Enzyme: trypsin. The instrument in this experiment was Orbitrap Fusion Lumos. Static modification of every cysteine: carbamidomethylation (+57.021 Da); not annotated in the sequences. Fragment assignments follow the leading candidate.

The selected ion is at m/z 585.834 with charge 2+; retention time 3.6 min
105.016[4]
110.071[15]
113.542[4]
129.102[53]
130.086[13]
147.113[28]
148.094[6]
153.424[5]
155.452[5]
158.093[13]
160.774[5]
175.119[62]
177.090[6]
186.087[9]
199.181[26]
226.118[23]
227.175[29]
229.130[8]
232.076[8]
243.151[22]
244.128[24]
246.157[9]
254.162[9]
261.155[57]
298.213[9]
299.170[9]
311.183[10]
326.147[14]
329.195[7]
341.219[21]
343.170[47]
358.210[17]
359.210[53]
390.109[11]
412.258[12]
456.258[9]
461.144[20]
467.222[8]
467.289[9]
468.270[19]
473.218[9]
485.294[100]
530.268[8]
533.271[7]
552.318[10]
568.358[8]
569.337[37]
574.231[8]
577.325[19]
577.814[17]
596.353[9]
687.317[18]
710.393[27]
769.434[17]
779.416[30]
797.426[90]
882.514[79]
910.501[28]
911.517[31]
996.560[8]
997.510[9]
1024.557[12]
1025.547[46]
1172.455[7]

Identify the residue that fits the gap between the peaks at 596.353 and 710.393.
The step is 114.040; asparagine (N) has residue mass 114.043 and matches it.

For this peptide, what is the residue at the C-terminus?
K, lysine.

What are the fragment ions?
{"129.102": "y1-18", "130.086": "y1-17", "147.113": "y1", "244.128": "y2-17", "254.162": "b2", "261.155": "y2", "568.358": "a5", "577.325": "precursor-17(2+)", "596.353": "b5", "710.393": "b6", "769.434": "a7", "779.416": "b7-18", "797.426": "b7", "882.514": "a8", "910.501": "b8", "996.560": "y9-18", "1024.557": "b9"}

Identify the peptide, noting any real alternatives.
* RPQTLNSINK (99%)

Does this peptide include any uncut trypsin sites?
None.

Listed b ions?
b2, b5, b6, b7, b8 and b9.

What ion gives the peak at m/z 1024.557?
You are looking at b9 at m/z 1024.557, which corresponds to the first 9 residues (RPQTLNSIN), charge 1+.

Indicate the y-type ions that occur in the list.
y1 and y2.